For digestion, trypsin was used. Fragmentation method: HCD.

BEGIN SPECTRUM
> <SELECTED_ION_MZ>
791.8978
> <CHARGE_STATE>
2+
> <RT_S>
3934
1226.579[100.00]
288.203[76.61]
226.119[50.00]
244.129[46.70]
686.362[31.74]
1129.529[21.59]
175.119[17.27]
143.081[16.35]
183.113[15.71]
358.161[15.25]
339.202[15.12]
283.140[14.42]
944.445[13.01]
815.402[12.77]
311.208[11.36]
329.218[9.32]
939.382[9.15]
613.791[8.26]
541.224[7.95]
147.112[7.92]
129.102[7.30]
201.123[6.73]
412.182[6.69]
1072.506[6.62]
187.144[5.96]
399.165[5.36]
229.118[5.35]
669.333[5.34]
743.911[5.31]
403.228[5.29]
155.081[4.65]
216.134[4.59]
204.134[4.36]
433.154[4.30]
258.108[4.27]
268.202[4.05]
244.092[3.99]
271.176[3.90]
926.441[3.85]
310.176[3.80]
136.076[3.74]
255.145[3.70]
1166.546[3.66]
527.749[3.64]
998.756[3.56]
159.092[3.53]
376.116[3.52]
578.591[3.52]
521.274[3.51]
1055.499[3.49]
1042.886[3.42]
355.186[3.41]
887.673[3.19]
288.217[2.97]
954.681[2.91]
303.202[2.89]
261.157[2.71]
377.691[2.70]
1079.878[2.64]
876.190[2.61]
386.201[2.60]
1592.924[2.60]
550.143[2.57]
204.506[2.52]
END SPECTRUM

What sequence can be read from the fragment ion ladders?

Charge 2+ and m/z 791.8978 put the neutral mass of the precursor at 1581.781 Da.

y ions in order from the C-terminus, measured from water plus a proton (19.018):
y1 175.119: +156.101 = R
y2 288.203: +113.084 = L/I
y3 403.228: +115.025 = D
y5 686.362: +283.134 = possibly P + W
y6 815.402: +129.040 = E
y7 944.445: +129.043 = E
y8 1072.506: +128.061 = Q
y9 1129.529: +57.023 = G
y10 1226.579: +97.050 = P
Between the last y ion and the whole peptide (MH+): 356.21 = a stretch of undetermined residues

Take a proton (1.007) as the start and read the b series from the N-terminus:
b? 143.081: +142.074 = possibly A + A
b? 244.129: +101.048 = T

b 244.129 plus y 1226.579 differs from the neutral mass plus two protons by 113.09 = L/I

Putting the steps together: <gap 142.074>TLPGQEE<gap 283.134>DLR. This is not a full sequence. Read L as L or I.

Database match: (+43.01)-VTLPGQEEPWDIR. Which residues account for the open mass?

- (+43.01)-V: calculated 142.074, observed 142.074
- PW: calculated 283.132, observed 283.134
The peptide's calculated mass is 1581.779 Da.

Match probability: 0.99
Peak assignments: 143.081: b1 | 155.081: PG internal | 159.092: imm(W) | 175.119: y1 | 201.123: DI-CO internal | 216.134: a2 | 226.119: b2-H2O | 229.118: DI internal | 244.129: b2 | 258.108: QE internal | 271.176: y2-NH3 | 283.140: PGQ internal | 288.203: y2 | 329.218: a3 | 339.202: b3-H2O | 386.201: y3-NH3 | 399.165: PWD internal | 403.228: y3 | 412.182: PGQE internal | 527.749: y8-H2O^2 | 541.224: PGQEE internal | 613.791: y10^2 | 669.333: y5-NH3 | 686.362: y5 | 815.402: y6 | 926.441: y7-H2O | 944.445: y7 | 1072.506: y8 | 1129.529: y9 | 1226.579: y10